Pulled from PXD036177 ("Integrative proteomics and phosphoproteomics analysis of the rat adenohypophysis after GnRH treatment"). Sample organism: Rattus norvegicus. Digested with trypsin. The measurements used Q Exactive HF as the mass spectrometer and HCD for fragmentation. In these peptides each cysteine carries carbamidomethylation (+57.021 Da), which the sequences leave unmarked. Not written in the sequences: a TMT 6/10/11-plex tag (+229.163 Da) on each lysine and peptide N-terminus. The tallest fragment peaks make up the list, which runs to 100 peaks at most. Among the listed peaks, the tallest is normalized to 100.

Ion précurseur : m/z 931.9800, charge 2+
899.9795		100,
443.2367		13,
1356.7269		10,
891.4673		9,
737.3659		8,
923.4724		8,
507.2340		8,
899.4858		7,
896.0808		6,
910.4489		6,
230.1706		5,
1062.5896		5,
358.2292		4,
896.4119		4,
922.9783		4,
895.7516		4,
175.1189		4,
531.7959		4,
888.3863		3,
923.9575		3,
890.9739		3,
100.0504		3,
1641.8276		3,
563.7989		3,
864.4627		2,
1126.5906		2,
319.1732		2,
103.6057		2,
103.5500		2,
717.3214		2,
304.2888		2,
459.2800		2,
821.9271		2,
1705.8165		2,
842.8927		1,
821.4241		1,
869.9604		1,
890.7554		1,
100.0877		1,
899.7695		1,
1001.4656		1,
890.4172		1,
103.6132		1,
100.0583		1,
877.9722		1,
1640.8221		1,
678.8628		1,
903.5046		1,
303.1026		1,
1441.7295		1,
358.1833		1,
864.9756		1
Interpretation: QTYDKFDANM[Oxidation]R (very strong)
Modifications: oxidation on M10 | Elemental formula: C75[13C]8H129N19[15N]2O25S | Theoretical neutral mass: 1861.9398 Da | Matched intensity: 68% | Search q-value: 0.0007 | Protein match: Somatotropin (Gh1, P01244) | Neutral mass: 1861.945 Da | Order not fixed by the main ion series: Y3-D4, K5-D7, A8-M10
Matched peaks:
175.1189 → y1 +R
507.2340 → y4 +ANM[Oxidation]
1126.5906 → y7 +KFD
563.7989 → y7 2+
358.2292 → b1 +Q
459.2800 → b2 +T
737.3659 → b4 +YD
1356.7269 → b7 +KFD
678.8628 → b7 2+
443.2367 → y4-CH4SO
1062.5896 → y7-CH4SO
531.7959 → y7-CH4SO 2+
1441.7295 → y10-CH4SO
899.9795 → p-CH4SO 2+
922.9783 → p-H2O 2+
923.4724 → p-NH3 2+
230.1706 → intact tag